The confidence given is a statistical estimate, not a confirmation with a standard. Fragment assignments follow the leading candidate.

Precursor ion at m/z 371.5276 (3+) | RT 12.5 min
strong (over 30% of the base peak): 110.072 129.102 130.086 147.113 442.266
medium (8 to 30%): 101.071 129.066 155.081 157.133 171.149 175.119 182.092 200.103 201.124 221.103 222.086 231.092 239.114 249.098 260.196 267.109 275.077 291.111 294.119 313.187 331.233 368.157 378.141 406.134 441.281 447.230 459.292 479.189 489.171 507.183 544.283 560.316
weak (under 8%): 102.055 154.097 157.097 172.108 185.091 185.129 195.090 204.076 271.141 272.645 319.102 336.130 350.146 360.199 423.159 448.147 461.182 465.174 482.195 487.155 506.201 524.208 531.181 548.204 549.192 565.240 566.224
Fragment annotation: y1 +K 147.11, y2 +I 260.20, y3 +A 331.23, y4 +Q 459.29, b4 482.20, y1-H2O 129.10, y1-NH3 130.09, y4-H2O 441.28, y4-NH3 442.27, b3-NH3 336.13, b4-NH3 465.17, b5-H2O 565.24, b5-NH3 566.22, internal-AQA 271.14, internal-QAI 313.19, internal-THE-H2O 350.15, internal-THE 368.16, immonium Q 101.07, immonium E 102.06, immonium H 110.07
Best hit: NTHETAQAIK
ID confidence: secure
Could also be: n/a
Modifications: none
Elemental formula: C46H77N15O17
Precursor mass error: -1.1 ppm
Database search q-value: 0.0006
From protein: Large ribosomal subunit protein uL22 (RpL17, Q9W3W8)
Residues: 28-37
Taxon: Drosophila melanogaster
Observed mass: 1111.561 Da

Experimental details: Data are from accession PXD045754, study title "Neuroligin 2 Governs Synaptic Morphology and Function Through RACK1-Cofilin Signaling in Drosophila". The biological source of the sample is Drosophila melanogaster. Conditions of this sample: extract: affinity pull-down. Proteolysis: trypsin. Instrument: Q Exactive (fragmentation by HCD).